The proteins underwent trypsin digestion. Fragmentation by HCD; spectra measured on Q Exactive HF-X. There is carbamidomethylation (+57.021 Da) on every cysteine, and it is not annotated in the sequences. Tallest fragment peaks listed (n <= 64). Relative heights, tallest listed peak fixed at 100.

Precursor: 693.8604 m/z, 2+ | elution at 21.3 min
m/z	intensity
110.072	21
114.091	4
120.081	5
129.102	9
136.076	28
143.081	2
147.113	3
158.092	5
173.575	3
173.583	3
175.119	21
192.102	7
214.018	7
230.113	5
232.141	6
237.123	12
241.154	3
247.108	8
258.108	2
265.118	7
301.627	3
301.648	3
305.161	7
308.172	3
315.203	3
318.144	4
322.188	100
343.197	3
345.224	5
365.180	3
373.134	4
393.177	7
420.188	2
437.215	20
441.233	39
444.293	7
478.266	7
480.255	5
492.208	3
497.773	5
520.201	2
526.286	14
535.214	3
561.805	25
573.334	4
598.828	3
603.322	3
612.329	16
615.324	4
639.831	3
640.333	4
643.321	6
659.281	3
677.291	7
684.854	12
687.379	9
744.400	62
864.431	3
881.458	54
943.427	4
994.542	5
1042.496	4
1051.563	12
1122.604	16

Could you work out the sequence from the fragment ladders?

At charge 2+, a precursor m/z of 693.8604 gives a neutral mass of 1385.706 Da.

y ions in order from the C-terminus, measured from water plus a proton (19.018):
y1 175.119: +156.101 = R
y2 232.141: +57.022 = G
y3 345.224: +113.083 = L/I
y4 444.293: +99.069 = V
y5 573.334: +129.041 = E
y6 687.379: +114.045 = N
y7 744.400: +57.021 = G
y8 881.458: +137.058 = H
y9 994.542: +113.084 = L/I
y10 1051.563: +57.021 = G
y11 1122.604: +71.041 = A
How far from the last y ion to MH+? 264.11 = a gap that may be T + Y (this step gives no order)

b ladder from the N-terminus, baseline proton = 1.007:
b2 265.118: +264.111 = a gap that may be T + Y (this step gives no order)
b 393.177: +128.059 = a gap that may be Q, or A + G (this step gives no order)
b 643.321: +250.144 = a gap that may be H + L/I (this step gives no order)
b 943.427: +300.106 = a gap that may be H + Y, or N + W (this step gives no order)
b 1042.496: +99.069 = V
Whole peptide (MH+, less water) minus the last b ion: 326.21 = an unread stretch

From these steps alone: [264.111]AGLHGNEVLGR. L stands for leucine or isoleucine, which have the same mass.

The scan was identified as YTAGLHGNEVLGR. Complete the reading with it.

YT weighs 264.111, for the gap of 264.111.
Whole peptide: calculated 1385.705 Da, measured 1385.706.

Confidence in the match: 0.99
Interpreted peaks:
110.072 → imm. H
136.076 → imm. Y
158.092 → y1-NH3
175.119 → y1
230.113 → int TAG
232.141 → y2
237.123 → a2
247.108 → b2-H2O
265.118 → b2
308.172 → int GLH
318.144 → b3-H2O
343.197 → int TAGL
345.224 → y3
365.180 → a4
393.177 → b4
441.233 → y8 2+
444.293 → y4
497.773 → y9 2+
526.286 → y10 2+
561.805 → y11 2+
573.334 → y5
603.322 → y12-H2O 2+
612.329 → y12 2+
615.324 → a6
643.321 → b6
684.854 → parent-H2O 2+
687.379 → y6
744.400 → y7
864.431 → y8-NH3
881.458 → y8
943.427 → b9
994.542 → y9
1042.496 → b10
1051.563 → y10
1122.604 → y11